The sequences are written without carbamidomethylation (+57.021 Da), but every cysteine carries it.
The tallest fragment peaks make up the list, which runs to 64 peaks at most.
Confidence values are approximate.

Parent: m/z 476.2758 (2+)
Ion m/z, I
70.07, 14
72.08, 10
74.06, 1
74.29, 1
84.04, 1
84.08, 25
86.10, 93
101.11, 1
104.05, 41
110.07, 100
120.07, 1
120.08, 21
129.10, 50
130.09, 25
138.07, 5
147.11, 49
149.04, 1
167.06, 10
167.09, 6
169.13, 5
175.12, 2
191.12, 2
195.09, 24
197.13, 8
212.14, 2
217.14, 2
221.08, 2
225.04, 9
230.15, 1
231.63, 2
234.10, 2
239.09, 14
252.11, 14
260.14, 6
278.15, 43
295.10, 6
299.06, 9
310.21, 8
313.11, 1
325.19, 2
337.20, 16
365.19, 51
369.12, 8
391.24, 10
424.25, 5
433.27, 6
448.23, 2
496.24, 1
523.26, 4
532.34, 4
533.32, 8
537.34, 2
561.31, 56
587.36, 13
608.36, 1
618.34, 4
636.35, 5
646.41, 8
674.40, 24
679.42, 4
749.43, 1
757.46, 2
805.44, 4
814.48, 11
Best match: HGGIPVIMK [toss-up, 50%] / HGGIPVLMK [toss-up, 50%]
These differ only by I and L, which have the same mass.
Precursor neutral mass: 950.537 Da
Ions assigned for the first candidate: {"y(1)": 147.11, "y(2)": 278.15, "y(3)": 391.24, "y(5)": 587.36, "y(7)": 757.46, "y(8)": 814.48, "b(2)": 195.09, "b(3)": 252.11, "b(4)": 365.19, "b(5)^2": 231.63, "b(6)": 561.31, "b(7)": 674.40, "b(8)": 805.44, "y(1)-H2O": 129.10, "y(1)-NH3": 130.09, "y(2)-H2O": 260.14, "b(3)-H2O": 234.10, "a(2)": 167.09, "a(4)": 337.20, "a(6)": 533.32, "a(7)": 646.41, "PV-CO internal": 169.13, "PV internal": 197.13, "IPV internal": 310.21, "GGIP internal": 325.19, "immonium P": 70.07, "immonium V": 72.08, "immonium K-NH3": 84.08, "immonium L/I": 86.10, "immonium K": 101.11, "immonium M": 104.05, "immonium H": 110.07}

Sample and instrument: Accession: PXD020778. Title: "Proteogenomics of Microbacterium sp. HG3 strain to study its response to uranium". Source organism: Microbacterium sp. Conditions of this sample: strain: HG3. The enzyme used for digestion was trypsin. Instrument | Q Exactive HF.